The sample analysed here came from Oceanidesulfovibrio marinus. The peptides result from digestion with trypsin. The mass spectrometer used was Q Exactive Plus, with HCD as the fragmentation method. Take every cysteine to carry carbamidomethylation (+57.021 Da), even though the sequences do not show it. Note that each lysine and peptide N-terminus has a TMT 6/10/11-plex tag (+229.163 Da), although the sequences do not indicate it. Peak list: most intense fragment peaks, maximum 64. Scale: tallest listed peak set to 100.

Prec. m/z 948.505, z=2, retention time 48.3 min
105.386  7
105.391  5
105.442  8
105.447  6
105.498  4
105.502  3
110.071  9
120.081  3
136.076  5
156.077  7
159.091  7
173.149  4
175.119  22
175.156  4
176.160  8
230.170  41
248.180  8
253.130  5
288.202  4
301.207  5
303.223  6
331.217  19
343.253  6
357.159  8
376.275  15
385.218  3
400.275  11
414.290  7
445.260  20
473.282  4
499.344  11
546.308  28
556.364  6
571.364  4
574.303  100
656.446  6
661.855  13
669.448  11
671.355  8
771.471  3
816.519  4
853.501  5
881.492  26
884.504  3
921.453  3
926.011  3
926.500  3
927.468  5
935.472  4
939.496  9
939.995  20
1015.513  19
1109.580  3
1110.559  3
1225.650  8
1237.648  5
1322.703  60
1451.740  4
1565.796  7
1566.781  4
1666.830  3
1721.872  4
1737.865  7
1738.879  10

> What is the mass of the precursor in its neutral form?
The expression (m/z − 1.00728) × 2 evaluates to 1894.995 Da.

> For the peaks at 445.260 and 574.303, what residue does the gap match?
A difference of 129.043 is observed; it matches glutamate (E), residue mass 129.043.

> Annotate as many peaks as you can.
159.091 → W immonium
175.119 → y1
230.170 → cleaved tag
288.202 → y2
303.223 → a1
331.217 → b1
357.159 → int(PMQ)
385.218 → y3-NH3
445.260 → b2
473.282 → y4
546.308 → a3
574.303 → b3
661.855 → y11(2+)
671.355 → b4
853.501 → a6
881.492 → b6
939.496 → prec-H2O(2+)
939.995 → prec-NH3(2+)
1015.513 → y8
1109.580 → b8
1225.650 → y10
1237.648 → b9
1322.703 → y11
1451.740 → y12
1565.796 → y13
1721.872 → b13

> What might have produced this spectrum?
* TNEPPLPMQWANLR	near certain, 99%

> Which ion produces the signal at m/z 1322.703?
The ion y11 accounts for m/z 1322.703: the last 11 residues (PPLPMQWANLR), charge 1+.

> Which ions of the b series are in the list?
b1, b2, b3, b4, b6, b8, b9 and b13.

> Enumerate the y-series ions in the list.
y1, y2, y4, y8, y10, y11, y12 and y13.

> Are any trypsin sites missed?
No missed sites.